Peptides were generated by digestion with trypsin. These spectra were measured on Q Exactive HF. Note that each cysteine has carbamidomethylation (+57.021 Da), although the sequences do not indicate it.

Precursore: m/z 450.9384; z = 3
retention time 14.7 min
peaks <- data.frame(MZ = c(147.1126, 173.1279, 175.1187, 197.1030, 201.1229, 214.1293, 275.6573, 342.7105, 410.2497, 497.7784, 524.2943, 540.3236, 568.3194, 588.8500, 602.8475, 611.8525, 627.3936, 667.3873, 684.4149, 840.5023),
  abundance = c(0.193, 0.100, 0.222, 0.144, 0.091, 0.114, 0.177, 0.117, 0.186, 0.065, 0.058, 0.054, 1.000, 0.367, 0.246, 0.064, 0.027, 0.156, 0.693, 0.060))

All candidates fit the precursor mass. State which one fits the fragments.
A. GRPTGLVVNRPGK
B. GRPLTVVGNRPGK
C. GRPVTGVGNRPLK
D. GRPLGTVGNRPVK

(C)
Counting the matched b and y ions gives 3 for A, 3 for B, 11 for C and 3 for D.

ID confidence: high
Peak assignments:
147.11 y1+
173.13 int VT-CO
197.10 b2-NH3+
201.12 int VT
214.13 b2+
275.66 b6-H2O++
342.71 y6++
410.25 b4+
497.78 b10++
540.32 a6+
568.32 b6+
602.85 b12++
627.39 y5+
667.39 b7+
684.41 y6+
840.50 y8+